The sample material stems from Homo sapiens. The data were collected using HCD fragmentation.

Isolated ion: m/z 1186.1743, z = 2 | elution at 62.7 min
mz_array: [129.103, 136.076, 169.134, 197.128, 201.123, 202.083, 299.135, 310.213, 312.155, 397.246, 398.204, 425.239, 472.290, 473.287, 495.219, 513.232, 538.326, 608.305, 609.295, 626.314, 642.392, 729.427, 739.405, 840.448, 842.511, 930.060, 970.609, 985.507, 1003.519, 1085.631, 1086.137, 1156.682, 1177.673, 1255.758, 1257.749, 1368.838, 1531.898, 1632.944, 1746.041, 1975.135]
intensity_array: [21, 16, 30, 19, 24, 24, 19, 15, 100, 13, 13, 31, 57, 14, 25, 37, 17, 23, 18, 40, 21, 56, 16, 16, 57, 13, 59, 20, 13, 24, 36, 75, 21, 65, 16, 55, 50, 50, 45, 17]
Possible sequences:
#1 SNPVDILTYIVWKISGLPVTR (confidence 0.99)
PTMs: none
Molecular formula: C111H179N27O30
Precursor mass error: +1.2 ppm
Matched intensity: 94%
Cleavages seen: 15 of 20
Protein: L-lactate dehydrogenase C chain (LDHC, P07864)
Observed mass: 2370.334 Da
Residues whose order the peaks leave open: S1-N2, G16-L17, P18-R21
Matched peaks: 136.076 is imm(Y) | 169.134 is int(PV-CO) | 197.128 is int(PV) | 201.123 is int(IS) | 202.083 is b2 | 299.135 is b3 | 310.213 is int(LPV) | 312.155 is int(PVD) | 398.204 is b4 | 425.239 is int(PVDI) | 472.290 is y4 | 495.219 is b5-H2O | 513.232 is b5 | 538.326 is int(PVDIL) | 608.305 is b6-H2O | 609.295 is b6-NH3 | 626.314 is b6 | 642.392 is y6 | 729.427 is y7 | 739.405 is b7 | 840.448 is b8 | 842.511 is y8 | 930.060 is y16++ | 970.609 is y9 | 985.507 is b9-H2O | 1003.519 is b9 | 1085.631 is y19++ | 1086.137 is y19++ isotope | 1156.682 is y10 | 1177.673 is p-NH3++ | 1255.758 is y11 | 1368.838 is y12 | 1531.898 is y13 | 1632.944 is y14 | 1746.041 is y15